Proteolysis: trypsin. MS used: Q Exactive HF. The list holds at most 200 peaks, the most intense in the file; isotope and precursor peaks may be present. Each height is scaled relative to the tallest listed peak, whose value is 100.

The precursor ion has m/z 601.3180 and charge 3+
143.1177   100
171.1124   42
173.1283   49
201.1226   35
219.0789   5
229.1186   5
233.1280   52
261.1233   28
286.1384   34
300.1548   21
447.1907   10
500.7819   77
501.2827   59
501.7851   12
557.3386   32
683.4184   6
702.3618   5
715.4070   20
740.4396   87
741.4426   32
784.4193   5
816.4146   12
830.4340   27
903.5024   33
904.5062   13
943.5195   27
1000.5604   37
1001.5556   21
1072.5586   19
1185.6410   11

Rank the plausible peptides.
AVDLAM[Oxidation]IELDGTPNKAK
Estimated confidence: very strong, 99%
Other possibilities: nothing close

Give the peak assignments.
143.1177 is a2 | 171.1124 is b2 | 201.1226 is y2-NH3 | 219.0789 is int(AM[Oxidation]) | 229.1186 is int(DL) | 261.1233 is int(M[Oxidation]I) | 286.1384 is b3 | 300.1548 is int(DLA) | 447.1907 is int(DLAM[Oxidation]) | 557.3386 is y5 | 702.3618 is y13^2 | 715.4070 is y7 | 784.4193 is y15-CH4SO^2 | 816.4146 is y15^2 | 830.4340 is y8 | 943.5195 is y9 | 1072.5586 is y10 | 1185.6410 is y11

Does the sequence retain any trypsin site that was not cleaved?
1 in total, after K15.

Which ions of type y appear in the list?
y5, y7, y8, y9, y10, y11, y13 and y15.

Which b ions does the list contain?
b2 and b3.